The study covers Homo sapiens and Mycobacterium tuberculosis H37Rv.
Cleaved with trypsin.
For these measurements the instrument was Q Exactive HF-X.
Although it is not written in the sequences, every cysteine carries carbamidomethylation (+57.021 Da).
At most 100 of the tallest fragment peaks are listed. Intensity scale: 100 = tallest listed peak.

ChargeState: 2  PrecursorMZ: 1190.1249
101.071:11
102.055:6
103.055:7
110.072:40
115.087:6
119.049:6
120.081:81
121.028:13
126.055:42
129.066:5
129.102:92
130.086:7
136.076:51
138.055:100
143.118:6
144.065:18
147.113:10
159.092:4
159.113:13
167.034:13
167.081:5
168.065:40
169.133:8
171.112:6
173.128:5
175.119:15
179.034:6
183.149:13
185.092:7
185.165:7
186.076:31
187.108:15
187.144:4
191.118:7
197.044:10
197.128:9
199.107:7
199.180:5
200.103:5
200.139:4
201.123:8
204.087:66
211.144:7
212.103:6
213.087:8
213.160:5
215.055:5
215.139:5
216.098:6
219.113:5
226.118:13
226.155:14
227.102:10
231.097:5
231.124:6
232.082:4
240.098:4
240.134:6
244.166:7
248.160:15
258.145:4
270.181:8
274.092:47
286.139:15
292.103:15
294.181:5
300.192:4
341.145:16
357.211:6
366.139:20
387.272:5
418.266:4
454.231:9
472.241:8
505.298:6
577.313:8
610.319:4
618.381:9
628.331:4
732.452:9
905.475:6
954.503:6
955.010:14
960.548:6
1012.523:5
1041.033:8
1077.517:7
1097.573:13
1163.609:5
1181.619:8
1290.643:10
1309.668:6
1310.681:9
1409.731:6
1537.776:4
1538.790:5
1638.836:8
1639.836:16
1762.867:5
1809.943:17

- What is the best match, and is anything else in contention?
  1. SVLGDVGITEVFSDRADLSGITK [0.99]

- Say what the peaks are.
  147.11 y1+ | 248.16 y2+ | 418.27 y4+ | 505.30 y5+ | 618.38 y6+ | 960.55 y9+ | 1309.67 y12+ | 1537.78 y14+ | 1638.84 y15+ | 954.50 y18++ | 187.11 b2+ | 300.19 b3+ | 357.21 b4+ | 472.24 b5+ | 628.33 b7+ | 129.10 y1-H2O+ | 130.09 y1-NH3+ | 454.23 b5-H2O+ | 610.32 b7-H2O+ | 159.11 a2+ | 1181.62 precursor-NH3++ | 102.06 imm(E) | 120.08 imm(F) | 1310.68 y12+ isotope | 1538.79 y14+ isotope

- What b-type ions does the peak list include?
  b2, b3, b4, b5 and b7.

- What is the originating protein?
  Alpha-1-antiproteinase (SERPINA1, P34955, Bos taurus), residues 323 to 345.

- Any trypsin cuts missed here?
  missed=1; after R15.